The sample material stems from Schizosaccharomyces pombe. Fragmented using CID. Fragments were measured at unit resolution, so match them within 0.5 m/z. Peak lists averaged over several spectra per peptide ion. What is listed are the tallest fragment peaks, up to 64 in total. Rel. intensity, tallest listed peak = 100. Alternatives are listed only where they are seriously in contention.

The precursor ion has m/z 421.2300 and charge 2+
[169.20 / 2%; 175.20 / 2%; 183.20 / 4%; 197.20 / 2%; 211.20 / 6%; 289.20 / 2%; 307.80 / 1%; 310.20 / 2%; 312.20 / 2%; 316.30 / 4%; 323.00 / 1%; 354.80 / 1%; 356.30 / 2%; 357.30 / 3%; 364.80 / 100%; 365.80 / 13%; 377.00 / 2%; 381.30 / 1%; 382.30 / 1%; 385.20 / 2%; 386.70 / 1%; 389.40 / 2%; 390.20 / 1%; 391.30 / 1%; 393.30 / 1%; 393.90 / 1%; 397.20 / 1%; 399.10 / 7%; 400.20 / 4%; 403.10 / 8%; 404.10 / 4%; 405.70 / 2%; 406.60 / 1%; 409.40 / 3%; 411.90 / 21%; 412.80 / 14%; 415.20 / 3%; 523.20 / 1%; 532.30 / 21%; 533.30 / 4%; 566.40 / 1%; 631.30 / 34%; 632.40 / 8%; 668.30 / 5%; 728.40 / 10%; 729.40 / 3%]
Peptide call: LPVDQNR
ID confidence: almost certain, 98%
Calculated monoisotopic mass: 840.4454 Da; Source protein: tRNA-specific adenosine deaminase subunit tad2 (tad2, O94642); Location: 92-98
Fragment annotation: 532.30 y4; 631.30 y5; 316.30 y5(2+); 728.40 y6; 364.80 y6(2+); 211.20 b2; 399.10 y3-18; 183.20 a2; 533.30 y4+i; 632.40 y5+i; 729.40 y6+i